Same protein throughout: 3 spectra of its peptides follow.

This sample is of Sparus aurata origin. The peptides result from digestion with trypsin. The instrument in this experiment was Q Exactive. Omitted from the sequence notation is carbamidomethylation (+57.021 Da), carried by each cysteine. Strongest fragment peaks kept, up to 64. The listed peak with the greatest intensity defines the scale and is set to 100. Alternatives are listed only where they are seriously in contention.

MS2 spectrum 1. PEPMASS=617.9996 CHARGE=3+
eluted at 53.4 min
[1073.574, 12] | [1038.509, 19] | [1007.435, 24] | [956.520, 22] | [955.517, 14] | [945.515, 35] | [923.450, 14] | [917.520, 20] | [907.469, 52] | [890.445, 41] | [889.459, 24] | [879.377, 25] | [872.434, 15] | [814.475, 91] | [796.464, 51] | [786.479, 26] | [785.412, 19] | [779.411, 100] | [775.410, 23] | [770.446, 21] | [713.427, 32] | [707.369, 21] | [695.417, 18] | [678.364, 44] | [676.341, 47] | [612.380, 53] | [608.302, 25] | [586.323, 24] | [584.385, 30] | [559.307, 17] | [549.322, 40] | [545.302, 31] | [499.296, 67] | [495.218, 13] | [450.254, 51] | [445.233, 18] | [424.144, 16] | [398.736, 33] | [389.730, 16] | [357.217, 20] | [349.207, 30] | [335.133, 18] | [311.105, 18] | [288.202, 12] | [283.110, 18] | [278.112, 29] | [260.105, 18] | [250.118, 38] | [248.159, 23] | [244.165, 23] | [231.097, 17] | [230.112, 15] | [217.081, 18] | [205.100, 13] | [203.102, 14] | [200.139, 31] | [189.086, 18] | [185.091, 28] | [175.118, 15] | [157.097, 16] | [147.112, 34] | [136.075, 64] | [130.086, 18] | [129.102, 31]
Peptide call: LRTQITTMQTEVTTTK
How sure: 0.99
What each peak is: y7 (779.411), b7 (814.475), b4 (499.296), b5 (612.380), y8 (907.469), y4 (450.254), b7-H2O (796.464), y6 (678.364), y8-NH3 (890.445), y5 (549.322), b8 (945.515), y1 (147.112), b7-H2O²⁺ (398.736), b6 (713.427), y1-H2O (129.102), y3 (349.207), a5 (584.385), int(TT-H2O) (185.091), a7 (786.479), y8-H2O (889.459), y2 (248.159), b6²⁺ (357.217), a8 (917.520), y9 (1038.509), int(MQ) (260.105), b6-H2O (695.417), y8-H2O²⁺ (445.233), y1-NH3 (130.086), int(TE) (231.097), int(TQ) (230.112), int(TT) (203.102), b9 (1073.574)

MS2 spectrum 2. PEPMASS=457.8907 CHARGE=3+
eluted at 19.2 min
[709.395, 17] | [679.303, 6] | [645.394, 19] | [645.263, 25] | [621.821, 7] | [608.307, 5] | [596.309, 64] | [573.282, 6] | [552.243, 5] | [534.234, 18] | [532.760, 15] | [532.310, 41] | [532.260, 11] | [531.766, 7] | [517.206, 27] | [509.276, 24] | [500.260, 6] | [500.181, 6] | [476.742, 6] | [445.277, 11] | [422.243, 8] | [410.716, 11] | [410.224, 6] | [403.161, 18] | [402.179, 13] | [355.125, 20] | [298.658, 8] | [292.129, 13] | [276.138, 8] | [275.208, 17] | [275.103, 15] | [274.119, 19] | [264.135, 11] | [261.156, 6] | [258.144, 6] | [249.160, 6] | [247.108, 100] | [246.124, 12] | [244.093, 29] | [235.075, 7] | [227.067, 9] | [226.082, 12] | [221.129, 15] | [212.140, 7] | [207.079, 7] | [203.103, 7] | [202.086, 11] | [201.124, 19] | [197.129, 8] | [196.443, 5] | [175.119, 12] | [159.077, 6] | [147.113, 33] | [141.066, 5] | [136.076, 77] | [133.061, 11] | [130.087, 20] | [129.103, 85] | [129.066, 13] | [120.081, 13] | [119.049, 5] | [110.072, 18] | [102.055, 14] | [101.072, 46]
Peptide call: QYQDQLSSM[Oxidation]KK
How sure: 0.99
What each peak is: y1-H2O (129.103), immonium Y (136.076), y5 (596.309), a1 (101.072), y5-CH4SO (532.310), y1 (147.113), int(QD) (244.093), b4-H2O (517.206), b5-H2O (645.263), y4 (509.276), y1-NH3 (130.087), y6-CH4SO (645.394), b2-H2O (274.119), int(LS) (201.124), b3-NH3 (403.161), y2 (275.208), y6 (709.395), y9-NH3²⁺ 13C (532.760), b2-NH3 (275.103), b2 (292.129), b3-H2O (402.179), y9-NH3²⁺ (532.260), a2 (264.135), y4-CH4SO (445.277), y7-NH3²⁺ (410.716), int(M[Oxidation]K) (276.138), y5²⁺ (298.658), y3 (422.243), y9-H2O²⁺ (531.766), int(SM[Oxidation]-CO) (207.079), int(SM[Oxidation]) (235.075), y8²⁺ (476.742), y7-H2O²⁺ (410.224)

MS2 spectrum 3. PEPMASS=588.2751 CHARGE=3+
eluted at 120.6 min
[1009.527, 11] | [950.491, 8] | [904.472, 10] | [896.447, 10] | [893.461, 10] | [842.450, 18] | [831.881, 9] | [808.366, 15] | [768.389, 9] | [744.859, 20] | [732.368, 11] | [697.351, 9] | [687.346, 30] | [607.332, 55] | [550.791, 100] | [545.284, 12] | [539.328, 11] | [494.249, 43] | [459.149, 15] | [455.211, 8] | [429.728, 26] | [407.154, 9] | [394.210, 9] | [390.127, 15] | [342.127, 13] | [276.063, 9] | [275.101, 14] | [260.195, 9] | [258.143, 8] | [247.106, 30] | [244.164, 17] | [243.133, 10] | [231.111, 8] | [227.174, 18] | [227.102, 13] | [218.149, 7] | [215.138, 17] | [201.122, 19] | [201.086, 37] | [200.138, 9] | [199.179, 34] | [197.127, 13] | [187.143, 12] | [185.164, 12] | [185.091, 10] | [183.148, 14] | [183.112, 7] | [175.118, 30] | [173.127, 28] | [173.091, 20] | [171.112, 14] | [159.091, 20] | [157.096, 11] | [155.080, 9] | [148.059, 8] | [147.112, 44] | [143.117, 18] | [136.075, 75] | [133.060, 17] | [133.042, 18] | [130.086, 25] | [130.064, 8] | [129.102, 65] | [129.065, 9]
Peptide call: [Gln->pyro-Glu]-QYDCLLEAVRENNR
How sure: 0.99
What each peak is: y9²⁺ (550.791), immonium Y (136.075), y10²⁺ (607.332), y8²⁺ (494.249), y11²⁺ (687.346), a2 (247.106), y1 (175.118), y7²⁺ (429.728), y12²⁺ (744.859), immonium C(cam) (133.042), b3 (390.127), b2 (275.101), y6²⁺ (394.210)
Probable second peptide in the scan: AEVPEDILQAWAQHR [z=3] - b2 (201.086), y5 (697.351), y6 (768.389), y7 (896.447), y8 (1009.527)

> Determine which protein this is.
POF1B helix-loop-helix domain-containing protein (pof1b, A0A671VND1).

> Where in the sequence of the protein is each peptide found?
QYDCLLEAVRENNR (125-138), QYQDQLSSMKK (212-222), LRTQITTMQTEVTTTK (231-246).

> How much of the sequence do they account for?
6% of the protein: 41 of 719 residues.